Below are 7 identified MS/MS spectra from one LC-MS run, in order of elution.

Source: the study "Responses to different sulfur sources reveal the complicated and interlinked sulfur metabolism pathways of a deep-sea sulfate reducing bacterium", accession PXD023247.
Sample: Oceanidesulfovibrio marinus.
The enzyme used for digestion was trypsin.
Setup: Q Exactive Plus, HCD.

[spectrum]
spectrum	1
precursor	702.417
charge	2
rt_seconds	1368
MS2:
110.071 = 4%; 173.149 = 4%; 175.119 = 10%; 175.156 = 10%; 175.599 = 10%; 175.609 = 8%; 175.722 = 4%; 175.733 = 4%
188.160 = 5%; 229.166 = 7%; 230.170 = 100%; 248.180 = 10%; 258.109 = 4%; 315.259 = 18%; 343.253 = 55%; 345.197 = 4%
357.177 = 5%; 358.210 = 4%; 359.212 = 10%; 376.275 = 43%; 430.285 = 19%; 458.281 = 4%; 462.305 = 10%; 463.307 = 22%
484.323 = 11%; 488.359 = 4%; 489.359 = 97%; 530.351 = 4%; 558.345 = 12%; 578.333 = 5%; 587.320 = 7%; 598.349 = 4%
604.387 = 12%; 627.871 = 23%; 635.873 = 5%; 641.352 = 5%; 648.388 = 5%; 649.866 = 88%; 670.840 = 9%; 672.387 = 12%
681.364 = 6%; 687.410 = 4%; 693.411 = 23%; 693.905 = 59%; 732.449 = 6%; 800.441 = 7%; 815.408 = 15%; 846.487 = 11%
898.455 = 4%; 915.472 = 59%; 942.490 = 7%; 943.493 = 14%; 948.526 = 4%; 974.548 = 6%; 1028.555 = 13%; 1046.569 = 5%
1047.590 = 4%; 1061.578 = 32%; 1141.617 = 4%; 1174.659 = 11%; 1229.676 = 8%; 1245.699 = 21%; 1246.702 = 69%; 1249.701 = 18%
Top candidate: [TMT6plex]-LSQNQDLK[TMT6plex]
Confidence: 0.99
Other contenders: n/a
Fragment assignments: 230.170 tag ion | 315.259 a1 | 343.253 b1 | 357.177 internal-QDL | 358.210 y4-NH3²⁺ | 376.275 y1 | 430.285 b2 | 489.359 y2 | 530.351 a3 | 558.345 b3 | 604.387 y3 | 672.387 b4 | 693.411 prec-H2O²⁺ | 693.905 prec-NH3²⁺ | 732.449 y4 | 800.441 b5 | 846.487 y5 | 915.472 b6 | 974.548 y6 | 1028.555 b7 | 1061.578 y7

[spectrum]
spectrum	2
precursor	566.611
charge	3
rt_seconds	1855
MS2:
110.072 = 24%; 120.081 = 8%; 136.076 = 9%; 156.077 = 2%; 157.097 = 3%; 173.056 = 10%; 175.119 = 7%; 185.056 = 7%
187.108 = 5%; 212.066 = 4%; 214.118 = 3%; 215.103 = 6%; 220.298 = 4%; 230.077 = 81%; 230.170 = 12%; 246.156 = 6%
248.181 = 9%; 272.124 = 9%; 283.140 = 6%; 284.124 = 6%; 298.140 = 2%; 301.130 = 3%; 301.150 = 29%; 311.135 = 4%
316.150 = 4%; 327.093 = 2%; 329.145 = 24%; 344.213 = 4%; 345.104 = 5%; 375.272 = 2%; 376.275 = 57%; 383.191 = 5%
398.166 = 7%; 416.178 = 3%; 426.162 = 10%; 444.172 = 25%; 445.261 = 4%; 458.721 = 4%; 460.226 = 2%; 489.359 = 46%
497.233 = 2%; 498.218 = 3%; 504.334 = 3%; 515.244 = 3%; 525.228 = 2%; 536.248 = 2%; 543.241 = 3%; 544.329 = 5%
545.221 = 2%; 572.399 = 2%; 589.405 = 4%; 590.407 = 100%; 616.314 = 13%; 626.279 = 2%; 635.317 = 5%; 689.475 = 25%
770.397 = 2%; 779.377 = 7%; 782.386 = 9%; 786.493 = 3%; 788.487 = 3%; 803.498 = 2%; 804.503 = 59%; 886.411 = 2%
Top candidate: [TMT6plex]-DGVDYHFVTMER
Confidence: 0.90
Other contenders: n/a
Fragment assignments: 110.072 imm. H | 120.081 imm. F | 136.076 imm. Y | 175.119 y1 | 230.170 tag ion | 458.721 b6²⁺ | 460.226 y7²⁺ | 536.248 y4 | 616.314 b4 | 635.317 y5 | 779.377 b5 | 782.386 y6

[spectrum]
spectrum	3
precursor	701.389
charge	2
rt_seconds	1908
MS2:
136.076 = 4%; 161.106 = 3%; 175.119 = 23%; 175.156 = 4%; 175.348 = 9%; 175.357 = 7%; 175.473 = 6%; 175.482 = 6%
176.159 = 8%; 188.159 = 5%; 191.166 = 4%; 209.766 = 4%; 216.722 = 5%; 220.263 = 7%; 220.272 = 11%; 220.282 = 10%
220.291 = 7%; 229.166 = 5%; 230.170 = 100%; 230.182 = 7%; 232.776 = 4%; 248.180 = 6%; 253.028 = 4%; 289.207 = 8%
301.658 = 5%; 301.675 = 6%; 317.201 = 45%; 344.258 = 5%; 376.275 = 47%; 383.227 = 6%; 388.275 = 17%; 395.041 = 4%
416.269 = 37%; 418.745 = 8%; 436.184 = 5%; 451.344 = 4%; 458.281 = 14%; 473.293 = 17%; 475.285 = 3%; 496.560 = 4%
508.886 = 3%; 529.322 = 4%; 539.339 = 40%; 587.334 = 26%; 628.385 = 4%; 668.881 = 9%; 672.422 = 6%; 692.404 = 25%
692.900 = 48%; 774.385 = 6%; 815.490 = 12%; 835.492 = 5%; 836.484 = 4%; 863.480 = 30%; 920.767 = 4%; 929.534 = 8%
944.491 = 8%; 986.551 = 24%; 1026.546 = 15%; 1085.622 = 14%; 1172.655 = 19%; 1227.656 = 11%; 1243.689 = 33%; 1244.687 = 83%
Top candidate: [TMT6plex]-LDAVHAIYDR
Confidence: 0.90
Other contenders: n/a
Fragment assignments: 136.076 imm. Y | 175.119 y1 | 230.170 tag ion | 383.227 b5²⁺ | 418.745 b6²⁺ | 436.184 y3-NH3 | 458.281 b2 | 475.285 b7²⁺ | 529.322 b3 | 628.385 b4 | 774.385 y6 | 836.484 b6 | 944.491 y8 | 1227.656 b9

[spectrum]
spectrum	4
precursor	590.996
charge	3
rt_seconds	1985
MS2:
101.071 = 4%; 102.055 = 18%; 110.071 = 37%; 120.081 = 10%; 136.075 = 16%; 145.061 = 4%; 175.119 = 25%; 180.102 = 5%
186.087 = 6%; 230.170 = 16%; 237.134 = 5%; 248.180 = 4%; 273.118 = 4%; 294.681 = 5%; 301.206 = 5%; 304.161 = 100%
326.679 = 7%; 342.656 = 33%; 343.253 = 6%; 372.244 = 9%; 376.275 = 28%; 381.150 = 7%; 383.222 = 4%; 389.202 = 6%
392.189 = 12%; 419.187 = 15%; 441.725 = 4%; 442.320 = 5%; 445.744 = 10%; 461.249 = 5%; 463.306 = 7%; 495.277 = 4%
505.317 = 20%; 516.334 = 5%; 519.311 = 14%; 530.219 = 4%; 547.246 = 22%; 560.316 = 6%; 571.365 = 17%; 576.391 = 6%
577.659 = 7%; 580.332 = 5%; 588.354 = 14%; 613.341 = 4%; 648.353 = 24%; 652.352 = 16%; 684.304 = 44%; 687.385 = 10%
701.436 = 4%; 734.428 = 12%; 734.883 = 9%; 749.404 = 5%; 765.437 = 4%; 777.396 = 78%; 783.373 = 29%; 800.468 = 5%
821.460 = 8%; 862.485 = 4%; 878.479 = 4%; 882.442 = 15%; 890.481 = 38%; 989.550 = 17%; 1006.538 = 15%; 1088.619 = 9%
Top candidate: [TMT6plex]-IVEYSGQIM[Oxidation]EK[TMT6plex]
Confidence: 0.99
Other contenders: n/a
Fragment assignments: 101.071 imm. Q | 102.055 imm. E | 136.075 imm. Y | 230.170 tag ion | 294.681 y3-CH4SO²⁺ | 326.679 y3²⁺ | 343.253 b1 | 376.275 y1 | 383.222 y4²⁺ | 442.320 b2 | 505.317 y2 | 571.365 b3 | 588.354 y3-CH4SO | 652.352 y3 | 701.436 y4-CH4SO | 734.428 b4 | 765.437 y4 | 821.460 b5 | 878.479 b6 | 1006.538 b7

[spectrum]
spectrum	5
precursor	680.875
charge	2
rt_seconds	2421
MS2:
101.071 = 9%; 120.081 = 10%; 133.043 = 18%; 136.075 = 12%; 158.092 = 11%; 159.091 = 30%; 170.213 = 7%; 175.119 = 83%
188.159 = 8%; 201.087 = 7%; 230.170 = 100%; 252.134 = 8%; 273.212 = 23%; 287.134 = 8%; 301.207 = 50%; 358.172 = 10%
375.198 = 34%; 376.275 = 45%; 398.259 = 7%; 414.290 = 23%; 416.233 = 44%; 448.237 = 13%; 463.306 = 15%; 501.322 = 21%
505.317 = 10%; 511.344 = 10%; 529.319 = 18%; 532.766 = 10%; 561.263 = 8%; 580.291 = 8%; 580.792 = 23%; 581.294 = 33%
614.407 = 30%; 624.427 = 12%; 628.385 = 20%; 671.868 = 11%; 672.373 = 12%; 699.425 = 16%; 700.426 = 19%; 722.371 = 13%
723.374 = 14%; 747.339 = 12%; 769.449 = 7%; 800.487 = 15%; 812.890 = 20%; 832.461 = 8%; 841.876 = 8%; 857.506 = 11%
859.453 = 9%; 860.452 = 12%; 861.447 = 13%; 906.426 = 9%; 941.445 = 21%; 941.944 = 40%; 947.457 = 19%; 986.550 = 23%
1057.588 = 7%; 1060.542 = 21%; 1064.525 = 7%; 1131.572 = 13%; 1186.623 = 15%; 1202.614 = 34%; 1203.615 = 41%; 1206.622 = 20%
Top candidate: [TMT6plex]-ALSLWGEAER
Confidence: 0.99
Other contenders: n/a
Fragment assignments: 158.092 y1-NH3 | 159.091 imm. W | 175.119 y1 | 230.170 tag ion | 273.212 a1 | 287.134 y2-NH3 | 301.207 b1 | 358.172 y3-NH3 | 375.198 y3 | 414.290 b2 | 501.322 b3 | 561.263 y5 | 614.407 b4 | 671.868 prec-H2O²⁺ | 672.373 prec-H2O²⁺+i | 747.339 y6 | 800.487 b5 | 857.506 b6 | 947.457 y8 | 986.550 b7 | 1057.588 b8 | 1060.542 y9 | 1186.623 b9

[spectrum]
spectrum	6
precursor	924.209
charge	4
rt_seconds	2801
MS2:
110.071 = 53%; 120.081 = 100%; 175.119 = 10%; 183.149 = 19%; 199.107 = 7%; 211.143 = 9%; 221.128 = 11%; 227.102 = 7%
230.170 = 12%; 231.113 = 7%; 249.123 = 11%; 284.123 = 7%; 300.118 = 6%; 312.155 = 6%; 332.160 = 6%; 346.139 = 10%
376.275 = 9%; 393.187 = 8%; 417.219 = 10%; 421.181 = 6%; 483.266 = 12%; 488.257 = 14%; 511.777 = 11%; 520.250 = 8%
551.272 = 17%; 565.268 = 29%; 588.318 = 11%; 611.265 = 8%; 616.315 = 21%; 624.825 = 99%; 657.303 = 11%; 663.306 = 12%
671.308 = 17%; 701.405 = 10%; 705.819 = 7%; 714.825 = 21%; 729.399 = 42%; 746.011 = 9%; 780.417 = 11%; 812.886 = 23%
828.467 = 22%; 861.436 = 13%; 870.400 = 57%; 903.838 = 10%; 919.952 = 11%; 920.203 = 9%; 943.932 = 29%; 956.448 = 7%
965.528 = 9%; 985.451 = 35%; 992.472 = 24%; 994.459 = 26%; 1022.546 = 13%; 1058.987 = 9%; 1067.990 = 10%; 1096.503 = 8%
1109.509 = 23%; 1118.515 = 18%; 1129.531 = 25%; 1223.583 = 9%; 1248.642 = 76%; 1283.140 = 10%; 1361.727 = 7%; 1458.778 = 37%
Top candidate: [TMT6plex]-TGAEIC[Carbamidomethyl]MHPDSPVDFTFTPLPEGHVLQAGNAR
Confidence: 0.99
Other contenders: n/a
Fragment assignments: 110.071 imm. H | 120.081 imm. F | 175.119 y1 | 183.149 internal-PL-CO | 199.107 internal-TP | 211.143 internal-PL | 221.128 internal-FT-CO | 227.102 internal-PE | 230.170 tag ion | 231.113 internal-FT-H2O | 249.123 internal-FT | 284.123 internal-PEG | 300.118 internal-PDS | 312.155 internal-PVD | 417.219 y4 | 421.181 internal-PEGH | 483.266 y9²⁺ | 488.257 y5 | 511.777 y10²⁺ | 520.250 internal-PEGHV | 565.268 b8²⁺ | 588.318 b4 | 611.265 internal-PDSPVD | 616.315 y6 | 624.825 y12²⁺ | 671.308 b10²⁺ | 701.405 b5 | 705.819 b11-H2O²⁺ | 714.825 b11²⁺ | 729.399 y7 | 780.417 y15²⁺ | 812.886 b13²⁺ | 828.467 y8 | 861.436 b6 | 870.400 b14²⁺ | 919.952 prec-NH3⁴⁺ | 920.203 prec-NH3⁴⁺+i | 943.932 b15²⁺ | 965.528 y9 | 985.451 b16-H2O²⁺ | 992.472 b7 | 994.459 b16²⁺ | 1022.546 y10 | 1058.987 b17-H2O²⁺ | 1067.990 b17²⁺ | 1109.509 b18-H2O²⁺ | 1118.515 b18²⁺ | 1129.531 b8 | 1223.583 b20²⁺ | 1248.642 y12 | 1283.140 y24²⁺ | 1361.727 y13 | 1458.778 y14

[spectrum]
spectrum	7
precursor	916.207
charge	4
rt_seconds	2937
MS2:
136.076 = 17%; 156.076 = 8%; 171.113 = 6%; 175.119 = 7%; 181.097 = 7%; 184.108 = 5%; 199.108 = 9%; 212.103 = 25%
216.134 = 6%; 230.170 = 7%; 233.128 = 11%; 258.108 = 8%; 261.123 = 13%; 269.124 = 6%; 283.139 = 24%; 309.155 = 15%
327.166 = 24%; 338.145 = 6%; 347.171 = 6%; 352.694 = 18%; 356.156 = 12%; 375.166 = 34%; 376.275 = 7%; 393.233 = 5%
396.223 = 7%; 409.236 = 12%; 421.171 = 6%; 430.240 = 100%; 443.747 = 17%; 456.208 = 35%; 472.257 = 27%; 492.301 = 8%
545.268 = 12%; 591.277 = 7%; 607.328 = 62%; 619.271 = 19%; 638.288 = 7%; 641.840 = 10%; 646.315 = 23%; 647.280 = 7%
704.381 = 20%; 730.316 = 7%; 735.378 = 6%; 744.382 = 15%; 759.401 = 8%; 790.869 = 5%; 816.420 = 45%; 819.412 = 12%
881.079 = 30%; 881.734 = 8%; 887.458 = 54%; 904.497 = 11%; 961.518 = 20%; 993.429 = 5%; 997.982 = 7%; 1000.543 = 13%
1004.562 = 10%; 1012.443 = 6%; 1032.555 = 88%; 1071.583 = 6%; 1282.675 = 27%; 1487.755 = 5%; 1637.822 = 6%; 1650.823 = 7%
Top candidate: [TMT6plex]-YVDPLSGAPTQEYPYNPNGSPNAIAGLTDPTGR
Confidence: 0.99
Other contenders: n/a
Fragment assignments: 136.076 imm. Y | 171.113 internal-GL | 175.119 y1 | 181.097 internal-PT-H2O | 184.108 internal-NP-CO | 199.108 internal-PT | 212.103 internal-NP | 230.170 tag ion | 233.128 internal-YP-CO | 258.108 internal-QE | 261.123 internal-YP | 269.124 internal-PNG | 283.139 internal-PNA | 309.155 internal-PTQ-H2O | 327.166 internal-PTQ | 356.156 internal-PNGS | 375.166 internal-PYN | 393.233 b1 | 396.223 internal-PNAI | 421.171 internal-QEY | 430.240 y4 | 456.208 internal-PTQE | 492.301 b2 | 545.268 y5 | 607.328 b3 | 619.271 internal-PTQEY | 641.840 y13²⁺ | 646.315 y6 | 704.381 b4 | 759.401 y7 | 816.420 y8 | 819.412 y17²⁺ | 887.458 y9 | 904.497 b6 | 961.518 b7 | 997.982 y20-NH3²⁺ | 1000.543 y10 | 1004.562 a8 | 1032.555 b8 | 1071.583 y11 | 1282.675 y13 | 1487.755 b12 | 1637.822 y17 | 1650.823 b13